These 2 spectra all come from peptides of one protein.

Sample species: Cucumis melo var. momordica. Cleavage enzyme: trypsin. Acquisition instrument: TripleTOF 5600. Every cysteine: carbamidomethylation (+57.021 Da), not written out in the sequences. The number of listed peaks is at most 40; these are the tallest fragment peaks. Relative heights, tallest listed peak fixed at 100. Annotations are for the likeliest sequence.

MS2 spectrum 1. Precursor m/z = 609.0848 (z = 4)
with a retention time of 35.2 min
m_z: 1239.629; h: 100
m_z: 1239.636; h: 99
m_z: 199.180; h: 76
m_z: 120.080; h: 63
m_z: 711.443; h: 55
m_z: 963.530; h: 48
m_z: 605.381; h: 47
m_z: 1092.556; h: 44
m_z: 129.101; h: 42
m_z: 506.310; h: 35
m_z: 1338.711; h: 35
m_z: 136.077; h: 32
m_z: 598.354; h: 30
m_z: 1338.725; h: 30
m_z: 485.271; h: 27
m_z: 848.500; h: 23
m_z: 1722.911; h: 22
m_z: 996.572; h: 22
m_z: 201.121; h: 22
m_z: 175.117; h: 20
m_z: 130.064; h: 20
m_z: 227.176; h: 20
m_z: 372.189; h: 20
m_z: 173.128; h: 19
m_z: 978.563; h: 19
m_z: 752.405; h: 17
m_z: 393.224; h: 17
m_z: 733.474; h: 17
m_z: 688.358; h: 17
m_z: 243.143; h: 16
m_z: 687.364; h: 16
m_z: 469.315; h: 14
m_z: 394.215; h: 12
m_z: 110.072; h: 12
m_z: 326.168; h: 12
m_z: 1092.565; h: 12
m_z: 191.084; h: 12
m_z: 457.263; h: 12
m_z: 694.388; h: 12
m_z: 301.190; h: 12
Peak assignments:
mz,ion
175.117,y1
393.224,y3
506.310,y4
605.381,y5
733.474,y6
848.500,y7
963.530,y8
1092.565,y9
1239.636,y10
1338.711,y11
1722.911,y15
227.176,b2
469.315,b4
598.354,b5
711.443,b6
996.572,b9
978.563,b9-H2O
199.180,a2
243.143,internal NK
372.189,internal NKE
485.271,internal INKE
120.080,Imm-F
Call: IINKEIPSTVVFEDDKVLAFR, probability 90%

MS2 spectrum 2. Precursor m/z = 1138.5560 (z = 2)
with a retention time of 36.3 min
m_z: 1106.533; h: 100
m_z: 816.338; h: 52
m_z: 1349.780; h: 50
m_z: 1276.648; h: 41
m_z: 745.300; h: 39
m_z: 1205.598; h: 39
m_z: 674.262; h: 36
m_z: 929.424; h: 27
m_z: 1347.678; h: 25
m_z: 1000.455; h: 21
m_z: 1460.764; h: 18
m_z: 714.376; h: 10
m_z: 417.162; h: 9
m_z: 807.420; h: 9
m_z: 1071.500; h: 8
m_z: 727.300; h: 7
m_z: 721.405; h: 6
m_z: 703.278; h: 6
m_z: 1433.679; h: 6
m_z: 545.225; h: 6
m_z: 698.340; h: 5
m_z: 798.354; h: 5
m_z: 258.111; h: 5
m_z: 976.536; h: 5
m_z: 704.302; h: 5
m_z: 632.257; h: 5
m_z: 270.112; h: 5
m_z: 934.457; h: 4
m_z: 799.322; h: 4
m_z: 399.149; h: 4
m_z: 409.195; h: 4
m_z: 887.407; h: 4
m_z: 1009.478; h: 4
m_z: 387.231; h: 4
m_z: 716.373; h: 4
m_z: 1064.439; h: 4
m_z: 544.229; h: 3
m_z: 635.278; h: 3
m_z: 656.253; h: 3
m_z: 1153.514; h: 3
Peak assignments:
mz,ion
807.420,y7
1009.478,y9
1106.533,y10
1205.598,y11
1276.648,y12
1347.678,y13
1460.764,y14
417.162,b4
545.225,b5
674.262,b6
745.300,b7
816.338,b8
929.424,b9
1000.455,b10
1071.500,b11
270.112,b3-H2O
399.149,b4-H2O
656.253,b6-H2O
727.300,b7-H2O
799.322,b8-NH3
258.111,internal EQ
Call: (+42.01)-ASSEQEAALAAVPSDSPTIFDK, probability 99%

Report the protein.
14 kDa zinc-binding protein (E5676_scaffold352G006060, A0A5A7UFH9).

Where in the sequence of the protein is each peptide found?
ASSEQEAALAAVPSDSPTIFDK (2-23), IINKEIPSTVVFEDDKVLAFR (24-44).

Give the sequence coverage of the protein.
The covered part amounts to 43 of 130 residues (33%).